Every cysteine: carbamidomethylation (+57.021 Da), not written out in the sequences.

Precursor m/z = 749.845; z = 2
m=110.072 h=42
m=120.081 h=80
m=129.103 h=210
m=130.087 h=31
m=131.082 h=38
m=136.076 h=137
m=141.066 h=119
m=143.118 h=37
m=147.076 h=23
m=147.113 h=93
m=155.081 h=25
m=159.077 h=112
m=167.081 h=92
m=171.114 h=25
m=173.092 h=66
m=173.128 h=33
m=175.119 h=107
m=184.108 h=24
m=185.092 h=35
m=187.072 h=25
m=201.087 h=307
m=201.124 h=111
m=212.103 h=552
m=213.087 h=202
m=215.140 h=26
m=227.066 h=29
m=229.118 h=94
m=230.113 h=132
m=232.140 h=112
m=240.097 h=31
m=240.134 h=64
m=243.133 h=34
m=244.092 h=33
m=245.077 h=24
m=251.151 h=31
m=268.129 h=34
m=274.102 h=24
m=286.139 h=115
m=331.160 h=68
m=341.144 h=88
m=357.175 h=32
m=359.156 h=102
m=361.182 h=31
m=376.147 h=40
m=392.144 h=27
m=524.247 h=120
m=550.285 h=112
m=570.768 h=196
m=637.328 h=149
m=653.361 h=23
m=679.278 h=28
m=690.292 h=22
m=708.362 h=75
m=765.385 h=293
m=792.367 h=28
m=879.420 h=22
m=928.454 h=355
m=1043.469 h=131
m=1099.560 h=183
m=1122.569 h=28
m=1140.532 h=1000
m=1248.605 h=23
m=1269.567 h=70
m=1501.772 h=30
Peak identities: y(1) +R 175.119 | y(2) +G 232.140 | y(3) +E 361.182 | y(4) +Y 524.247 | y(5) +L 637.328 | y(6) +A 708.362 | y(7) +G 765.385 | y(8) +Y 928.454 | y(9) +D 1043.469 | y(10) +P 1140.532 | y(10) 2+ 570.768 | y(11) +E 1269.567 | b(2) +GT 159.077 | b(3) +A 230.113 | b(4) +E 359.156 | b(2)-H2O 141.066 | b(3)-H2O 212.103 | b(4)-H2O 341.144 | a(2) 131.082 | a(4) 331.160 | internal TA-H2O 155.081 | internal TA 173.092 | internal PD-CO 185.092 | internal EG 187.072 | internal AE 201.087 | internal PD 213.087 | internal PDY 376.147 | immonium Y 136.076
What it could be: {"GTAEPDYGALYEGR": "very strong, 99%"}
Modifications: none
Elemental formula: C65H95N17O24
Explained intensity: 71%
Bond coverage: 12 of 13
From protein: 1-phosphatidylinositol 4,5-bisphosphate phosphodiesterase gamma-1 (PLCG1, P19174)
Location: 765-778
Stretches of unproven order: G1-T2

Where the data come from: The sample was taken from Homo sapiens. Experimental condition: run type: fraction series; strain: Hep3B; material: cells; health: hepatocellular carcinoma; method: Q Exactive, data-dependent LC-MS/MS; fraction: fraction 20. Ions fragmented via HCD.